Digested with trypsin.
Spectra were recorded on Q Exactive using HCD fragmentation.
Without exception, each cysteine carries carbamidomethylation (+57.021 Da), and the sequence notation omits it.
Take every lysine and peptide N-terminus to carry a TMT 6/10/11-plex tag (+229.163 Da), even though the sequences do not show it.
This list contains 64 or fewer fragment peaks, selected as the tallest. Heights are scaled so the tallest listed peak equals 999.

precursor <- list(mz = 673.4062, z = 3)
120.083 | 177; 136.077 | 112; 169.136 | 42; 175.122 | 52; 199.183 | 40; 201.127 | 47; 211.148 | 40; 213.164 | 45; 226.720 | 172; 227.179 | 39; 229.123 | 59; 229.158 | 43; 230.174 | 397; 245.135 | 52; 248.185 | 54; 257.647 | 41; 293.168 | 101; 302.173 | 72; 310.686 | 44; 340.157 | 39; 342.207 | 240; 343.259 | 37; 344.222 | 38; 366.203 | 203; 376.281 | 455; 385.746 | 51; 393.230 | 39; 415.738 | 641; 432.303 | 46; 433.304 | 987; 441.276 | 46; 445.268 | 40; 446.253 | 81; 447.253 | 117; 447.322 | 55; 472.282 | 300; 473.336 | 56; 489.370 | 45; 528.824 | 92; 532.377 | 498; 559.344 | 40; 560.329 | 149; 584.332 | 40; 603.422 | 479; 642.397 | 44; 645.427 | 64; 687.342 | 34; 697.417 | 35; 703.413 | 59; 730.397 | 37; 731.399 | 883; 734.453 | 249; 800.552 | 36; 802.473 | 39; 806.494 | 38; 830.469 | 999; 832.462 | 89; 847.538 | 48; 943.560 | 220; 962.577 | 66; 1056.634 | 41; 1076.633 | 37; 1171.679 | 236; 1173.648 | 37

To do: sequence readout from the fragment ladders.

Precursor: m/z 673.4062; charge: 3+; neutral mass: 2017.197 Da.

y ladder, starting at 19.018 for water plus a proton, read from the C-terminus:
y1 376.281: +357.263 = K(+229.16)
y2 433.304: +57.023 = G
y3 532.377: +99.073 = V
y4 603.422: +71.045 = A
y5 734.453: +131.031 = M
y6 847.538: +113.085 = L/I
y7 962.577: +115.039 = D
From the final y ion to the whole peptide (MH+): 1055.63 = unidentified residues

b ions: N-terminus first, starting mass one proton (1.007):
b1 344.222: +343.215 = N with the terminal +229.16
b2 445.268: +101.046 = T
b ion 731.399: +286.131 = unidentified residues
b ion 830.469: +99.070 = V
b ion 943.560: +113.091 = L/I
b ion 1056.634: +113.074 = L/I
b ion 1171.679: +115.045 = D

Reading, N- to C-terminus: NT<286.131>VLLDLMAVGK (unresolved stretches are given as masses). Mass does not tell L from I, so L stands for either.

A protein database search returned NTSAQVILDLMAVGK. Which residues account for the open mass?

SAQ weighs 286.128, for the gap of 286.131.
Whole peptide: calculated 2017.165 Da, measured 2017.197.

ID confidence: high, 99%
Annotated peaks: [(199.183, "internal IL-CO"), (201.127, "internal LD-CO"), (213.164, "internal VI"), (227.179, "internal IL"), (229.123, "internal LD"), (230.174, "tag ion"), (245.135, "internal LM"), (342.207, "internal ILD"), (344.222, "b_1"), (376.281, "y_1"), (433.304, "y_2"), (441.276, "internal VILD"), (445.268, "b_2"), (532.377, "y_3"), (603.422, "y_4"), (703.413, "a_5"), (731.399, "b_5"), (734.453, "y_5"), (802.473, "a_6"), (830.469, "b_6"), (847.538, "y_6"), (943.560, "b_7"), (962.577, "y_7"), (1056.634, "b_8"), (1171.679, "b_9")]